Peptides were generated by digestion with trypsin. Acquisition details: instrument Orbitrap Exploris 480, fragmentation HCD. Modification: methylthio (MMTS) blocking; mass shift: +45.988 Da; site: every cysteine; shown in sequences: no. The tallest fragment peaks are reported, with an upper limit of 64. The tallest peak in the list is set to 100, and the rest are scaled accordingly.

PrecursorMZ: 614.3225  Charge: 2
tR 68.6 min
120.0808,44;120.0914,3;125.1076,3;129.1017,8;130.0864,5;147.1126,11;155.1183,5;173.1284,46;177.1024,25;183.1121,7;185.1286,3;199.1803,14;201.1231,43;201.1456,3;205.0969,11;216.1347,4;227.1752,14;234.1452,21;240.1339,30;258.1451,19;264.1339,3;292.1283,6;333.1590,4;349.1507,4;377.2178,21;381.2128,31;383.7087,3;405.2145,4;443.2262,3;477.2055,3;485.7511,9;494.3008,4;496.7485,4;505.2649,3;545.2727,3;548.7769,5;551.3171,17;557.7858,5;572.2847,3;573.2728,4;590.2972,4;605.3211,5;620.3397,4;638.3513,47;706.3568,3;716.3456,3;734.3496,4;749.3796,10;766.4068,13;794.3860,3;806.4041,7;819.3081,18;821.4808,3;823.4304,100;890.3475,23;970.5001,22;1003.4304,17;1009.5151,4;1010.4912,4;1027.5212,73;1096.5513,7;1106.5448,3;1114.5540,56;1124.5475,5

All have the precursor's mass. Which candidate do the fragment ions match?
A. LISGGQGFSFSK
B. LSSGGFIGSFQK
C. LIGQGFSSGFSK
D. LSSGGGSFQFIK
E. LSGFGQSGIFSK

Answer E: LSGFGQSGIFSK. The b and y ion matches total 6 for A, 6 for B, 6 for C, 5 for D and 19 for E.

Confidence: 0.99
Peak annotations: Imm-F at 120.0808, y1-H2O at 129.1017, y1-NH3 at 130.0864, y1 at 147.1126, a2 at 173.1284, internal GF-CO at 177.1024, b2-H2O at 183.1121, b2 at 201.1231, internal GF at 205.0969, y2-H2O at 216.1347, y2 at 234.1452, b3-H2O at 240.1339, b3 at 258.1451, internal SGF at 292.1283, internal FGQ at 333.1590, internal SGFG at 349.1507, a4 at 377.2178, y3 at 381.2128, y7++ at 383.7087, b4 at 405.2145, y9++ at 485.7511, y4 at 494.3008, y10-H2O++ at 505.2649, y11-H2O++ at 548.7769, y5 at 551.3171, y11++ at 557.7858, b6-H2O at 572.2847, b6-NH3 at 573.2728, b6 at 590.2972, prec-H2O++ at 605.3211, y6-H2O at 620.3397, y6 at 638.3513, a8 at 706.3568, b8-H2O at 716.3456, b8 at 734.3496, y7-NH3 at 749.3796, y7 at 766.4068, y8-NH3 at 806.4041, y8 at 823.4304, y9 at 970.5001, y10-H2O at 1009.5151, y10-NH3 at 1010.4912, y10 at 1027.5212, y11-H2O at 1096.5513, y11 at 1114.5540